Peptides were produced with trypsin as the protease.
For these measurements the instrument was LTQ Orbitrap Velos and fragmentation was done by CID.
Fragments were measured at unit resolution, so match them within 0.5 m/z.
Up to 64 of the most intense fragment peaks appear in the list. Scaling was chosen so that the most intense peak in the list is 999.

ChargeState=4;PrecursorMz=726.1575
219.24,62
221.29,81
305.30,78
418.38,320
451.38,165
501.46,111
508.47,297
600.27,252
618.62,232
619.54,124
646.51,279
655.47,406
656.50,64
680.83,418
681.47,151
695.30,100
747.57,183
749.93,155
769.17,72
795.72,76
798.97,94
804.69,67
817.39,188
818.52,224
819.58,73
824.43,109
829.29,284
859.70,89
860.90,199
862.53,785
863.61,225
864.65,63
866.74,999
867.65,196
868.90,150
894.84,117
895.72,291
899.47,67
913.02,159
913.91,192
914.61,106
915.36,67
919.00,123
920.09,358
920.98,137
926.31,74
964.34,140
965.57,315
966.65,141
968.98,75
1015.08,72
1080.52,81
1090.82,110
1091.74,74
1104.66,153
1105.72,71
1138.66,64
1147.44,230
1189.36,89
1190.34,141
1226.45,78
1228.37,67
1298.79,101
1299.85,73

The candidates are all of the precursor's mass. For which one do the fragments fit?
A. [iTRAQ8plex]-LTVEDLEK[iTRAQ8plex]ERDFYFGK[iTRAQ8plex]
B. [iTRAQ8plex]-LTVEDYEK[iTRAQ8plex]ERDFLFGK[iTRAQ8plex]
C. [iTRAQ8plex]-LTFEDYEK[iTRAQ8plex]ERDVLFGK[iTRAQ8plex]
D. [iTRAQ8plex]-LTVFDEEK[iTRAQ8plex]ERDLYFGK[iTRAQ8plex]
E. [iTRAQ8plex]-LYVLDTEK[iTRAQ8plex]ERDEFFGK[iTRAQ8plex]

Choice A ([iTRAQ8plex]-LTVEDLEK[iTRAQ8plex]ERDFYFGK[iTRAQ8plex]).

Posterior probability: 0.99
Peak labels: b1 at 418.38, y1 at 451.38, b2-H2O at 501.46, y2 at 508.47, y9+++ at 600.27, b11+++ at 646.51, y3 at 655.47, y3 iso1 at 656.50, y11+++ at 680.83, b4 at 747.57, b13+++ at 749.93, b8++ at 769.17, b14+++ at 798.97, y4 at 818.52, y4 iso1 at 819.58, b5 at 862.53, b5 iso1 at 863.61, y9++ at 899.47, y10++ at 964.34, y5 at 965.57, y5 iso1 at 966.65, b11++ at 968.98, y6 at 1080.52, b7 at 1104.66, b7 iso1 at 1105.72, b15++ at 1226.45